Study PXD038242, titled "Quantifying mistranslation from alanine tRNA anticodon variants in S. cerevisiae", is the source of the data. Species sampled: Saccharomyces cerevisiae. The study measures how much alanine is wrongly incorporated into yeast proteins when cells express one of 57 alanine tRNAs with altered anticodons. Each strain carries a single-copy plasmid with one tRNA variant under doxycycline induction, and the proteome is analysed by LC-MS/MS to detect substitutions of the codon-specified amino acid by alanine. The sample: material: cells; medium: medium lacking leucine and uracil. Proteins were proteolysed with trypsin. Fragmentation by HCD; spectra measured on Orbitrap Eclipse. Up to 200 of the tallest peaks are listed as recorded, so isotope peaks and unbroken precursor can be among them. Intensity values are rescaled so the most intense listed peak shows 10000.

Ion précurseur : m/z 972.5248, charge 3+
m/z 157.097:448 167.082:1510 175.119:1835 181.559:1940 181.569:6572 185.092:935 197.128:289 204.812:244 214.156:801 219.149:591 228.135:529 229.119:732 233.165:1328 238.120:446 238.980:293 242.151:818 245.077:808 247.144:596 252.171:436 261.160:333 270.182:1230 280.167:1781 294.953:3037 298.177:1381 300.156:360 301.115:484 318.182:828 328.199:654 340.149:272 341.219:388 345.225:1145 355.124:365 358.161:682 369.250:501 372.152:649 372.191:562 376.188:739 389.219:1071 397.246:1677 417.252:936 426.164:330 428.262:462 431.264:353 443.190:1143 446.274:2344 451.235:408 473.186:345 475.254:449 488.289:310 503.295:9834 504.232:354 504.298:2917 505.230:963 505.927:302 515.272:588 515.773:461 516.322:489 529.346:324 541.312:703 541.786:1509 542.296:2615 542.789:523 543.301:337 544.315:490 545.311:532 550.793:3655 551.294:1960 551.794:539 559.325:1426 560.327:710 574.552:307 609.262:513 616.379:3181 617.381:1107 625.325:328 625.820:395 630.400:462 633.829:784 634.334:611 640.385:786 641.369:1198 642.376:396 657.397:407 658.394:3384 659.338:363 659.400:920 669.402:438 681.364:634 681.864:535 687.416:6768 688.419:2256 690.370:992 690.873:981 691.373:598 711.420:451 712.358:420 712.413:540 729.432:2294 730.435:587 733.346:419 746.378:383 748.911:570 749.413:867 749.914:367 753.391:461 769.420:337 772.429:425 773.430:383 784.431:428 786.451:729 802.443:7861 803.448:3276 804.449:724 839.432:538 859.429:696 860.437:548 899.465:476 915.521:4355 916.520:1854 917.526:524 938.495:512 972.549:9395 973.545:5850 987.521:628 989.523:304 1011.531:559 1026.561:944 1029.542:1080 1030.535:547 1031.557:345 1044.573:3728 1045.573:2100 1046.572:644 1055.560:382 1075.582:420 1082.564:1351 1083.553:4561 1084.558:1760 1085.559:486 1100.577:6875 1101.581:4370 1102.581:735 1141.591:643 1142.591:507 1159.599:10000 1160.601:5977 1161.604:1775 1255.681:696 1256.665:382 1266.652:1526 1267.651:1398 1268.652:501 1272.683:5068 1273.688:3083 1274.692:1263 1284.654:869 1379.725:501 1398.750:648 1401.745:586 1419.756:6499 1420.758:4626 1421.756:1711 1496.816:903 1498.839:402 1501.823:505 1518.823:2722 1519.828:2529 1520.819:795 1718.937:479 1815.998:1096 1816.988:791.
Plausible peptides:
* QIFK(ac)VAGENAPSIVFIDEIDAIGTK(ac)R - good, 90%
Theoretical neutral mass: 2914.5440 Da | Backbone bonds with an ion: 23 of 25 | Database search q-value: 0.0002 | From protein: 26S proteasome regulatory subunit 4 homolog (RPT2, P40327) | Order not shown by the fragments: Q1-I2, E8-N9
Explained peaks:
1159.599  y10
503.295  y4
802.443  y7
1100.577  b10
687.416  y6
1419.756  y12
1160.601  y10 M+1
1272.683  y11
1420.758  y12 M+1
1083.553  b10-17
1101.581  b10 M+1
915.521  y8
1044.573  y9
550.793  b10^2+
658.394  b5
803.448  y7 M+1
616.379  y5
1273.688  y11 M+1
504.298  y4 M+1
1518.823  y13
542.296  b4-17
1519.828  y13 M+1
446.274  y3
729.432  b6
688.419  y6 M+1
1045.573  y9 M+1
551.294  b10^2+ M+1
916.520  y8 M+1
175.119  y1
280.167  b4^2+
1161.604  y10 M+2
1084.558  b10-17 M+1
1421.756  y12 M+2
397.246  int. PSIV
1266.652  b12-18
167.082  int. PS-18
541.786  b10-18^2+
559.325  b4
1267.651  b12-18 M+1
298.177  int. PSI
1082.564  b10-18
233.165  int. IF-28
1274.692  y11 M+2
270.182  int. K(ac)V
641.369  b5-17
345.225  y2
617.381  y5 M+1
1815.998  y16
1029.542  b9
389.219  b3
690.370  b13-18^2+
690.873  b13-18^2+ M+1
505.230  int. FIDE
1026.561  y9-18
417.252  int. FK(ac)V
185.092  int. PS
659.400  b5 M+1
1496.816  b14
1284.654  b12
749.413  b14^2+ M+1
318.182  int. FK(ac)
242.151  b2
245.077  int. DE
214.156  a2
1520.819  y13 M+2
1816.988  y16 M+1
640.385  b5-18
633.829  b12-18^2+
376.188  int. FID
1102.581  b10 M+2
229.119  int. ID
786.451  b7
804.449  y7 M+2
560.327  b4 M+1
541.312  b4-18
358.161  int. IDE
328.199  y2-17
372.152  int. AGEN
1046.572  y9 M+2
1141.591  y10-18
634.334  b12-18^2+ M+1
691.373  b13-18^2+ M+2
247.144  int. VF
219.149  int. VF-28
515.272  b9^2+
730.435  b6 M+1
1401.745  y12-18
748.911  b14^2+
372.191  b3-17
1011.531  b9-18
551.794  b10^2+ M+2
228.135  int. VAG
917.526  y8 M+2
1142.591  y10-18 M+1
1268.652  b12-18 M+2
1379.725  b13-18
544.315  int. PSIVF
1085.559  b10-17 M+2
301.115  int. GEN
1718.937  y15
428.262  y3-18
630.400  a5
515.773  b9^2+ M+1
711.420  b6-18
475.254  int. VFID
157.097  int. PS-28
669.402  y6-18
784.431  y7-18
657.397  int. PSIVFI
642.376  b5-17 M+1
341.219  int. K(ac)VA
1256.665  a12
749.914  b14^2+ M+2
300.156  int. IDA
431.264  int. IFK(ac)
473.186  int. DEID
769.420  b7-17
543.301  b4-17 M+1
261.160  int. IF
488.289  int. FK(ac)VA
340.149  int. IDE-18